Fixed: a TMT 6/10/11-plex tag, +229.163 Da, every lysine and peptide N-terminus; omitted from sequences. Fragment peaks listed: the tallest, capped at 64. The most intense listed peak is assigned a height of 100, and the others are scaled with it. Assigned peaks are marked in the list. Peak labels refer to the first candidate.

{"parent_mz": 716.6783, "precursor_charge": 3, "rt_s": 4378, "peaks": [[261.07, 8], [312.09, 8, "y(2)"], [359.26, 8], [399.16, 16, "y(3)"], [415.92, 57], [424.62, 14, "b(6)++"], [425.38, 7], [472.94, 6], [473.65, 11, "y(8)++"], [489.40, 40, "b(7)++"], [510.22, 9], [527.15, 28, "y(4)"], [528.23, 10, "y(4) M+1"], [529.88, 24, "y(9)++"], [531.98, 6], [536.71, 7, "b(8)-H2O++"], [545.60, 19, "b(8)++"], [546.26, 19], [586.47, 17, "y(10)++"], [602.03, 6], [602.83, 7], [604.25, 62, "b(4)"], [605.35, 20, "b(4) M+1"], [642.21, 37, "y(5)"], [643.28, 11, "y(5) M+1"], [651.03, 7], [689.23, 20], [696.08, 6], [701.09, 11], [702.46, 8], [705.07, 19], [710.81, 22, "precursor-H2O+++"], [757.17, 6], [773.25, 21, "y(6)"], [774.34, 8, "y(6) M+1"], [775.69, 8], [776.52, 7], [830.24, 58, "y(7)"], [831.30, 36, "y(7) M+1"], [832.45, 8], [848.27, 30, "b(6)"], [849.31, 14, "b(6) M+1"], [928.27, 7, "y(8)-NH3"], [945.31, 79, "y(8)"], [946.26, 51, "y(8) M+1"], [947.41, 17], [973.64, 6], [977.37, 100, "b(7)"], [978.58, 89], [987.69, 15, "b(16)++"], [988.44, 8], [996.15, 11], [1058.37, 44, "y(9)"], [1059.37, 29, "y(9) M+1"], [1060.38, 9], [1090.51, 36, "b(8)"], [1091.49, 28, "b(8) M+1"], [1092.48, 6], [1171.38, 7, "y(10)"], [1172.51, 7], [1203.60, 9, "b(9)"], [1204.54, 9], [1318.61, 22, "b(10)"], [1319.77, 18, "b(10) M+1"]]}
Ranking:
1. TGSELMEILDGMDQSHR | 0.99
Chemical formula: C85[13C]4H147N24[15N]O32S2 | Matched intensity: 71% | Bonds covered: 12 of 16 | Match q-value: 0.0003 | Protein's organism: Homo sapiens | Order taken from the database: T1-E4, L5-M6

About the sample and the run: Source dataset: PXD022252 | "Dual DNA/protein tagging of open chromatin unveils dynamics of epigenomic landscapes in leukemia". Taxon: Homo sapiens. Recorded for this sample: material: nuclear lysate; extract: streptavidin enrichment of biotin-tagged chromatin proteins. Protease for the digest: trypsin. Acquired on LTQ Orbitrap with CID. Low-resolution MS/MS; allow 0.5 m/z on fragment masses.